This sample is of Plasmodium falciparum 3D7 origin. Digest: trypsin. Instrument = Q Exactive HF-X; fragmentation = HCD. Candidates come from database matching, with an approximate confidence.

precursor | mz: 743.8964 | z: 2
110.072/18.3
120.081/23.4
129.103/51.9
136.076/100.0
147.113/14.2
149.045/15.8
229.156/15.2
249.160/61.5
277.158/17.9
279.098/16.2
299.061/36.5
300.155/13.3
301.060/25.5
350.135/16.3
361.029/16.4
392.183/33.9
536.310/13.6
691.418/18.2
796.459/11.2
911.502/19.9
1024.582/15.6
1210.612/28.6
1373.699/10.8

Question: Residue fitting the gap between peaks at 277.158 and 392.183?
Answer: Measured gap 115.025 versus residue mass 115.027: a match to aspartate (D).

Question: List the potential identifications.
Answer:
1. IYDALDFIEFIK	99%

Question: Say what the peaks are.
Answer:
mz,ion
136.076,Imm-Y
249.160,a2
129.103,y1-H2O
392.183,b3
1210.612,y10
120.081,Imm-F
911.502,y7
277.158,b2
350.135,YDA internal
279.098,YD internal
1024.582,y8
147.113,y1
536.310,y4
300.155,DAL internal
796.459,y6
1373.699,y11

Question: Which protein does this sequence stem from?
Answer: Plasmodium RESA N-terminal domain-containing protein (PF3D7_0830600, Q8IBD2), residues 415 to 426.

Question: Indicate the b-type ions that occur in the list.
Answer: b2 and b3.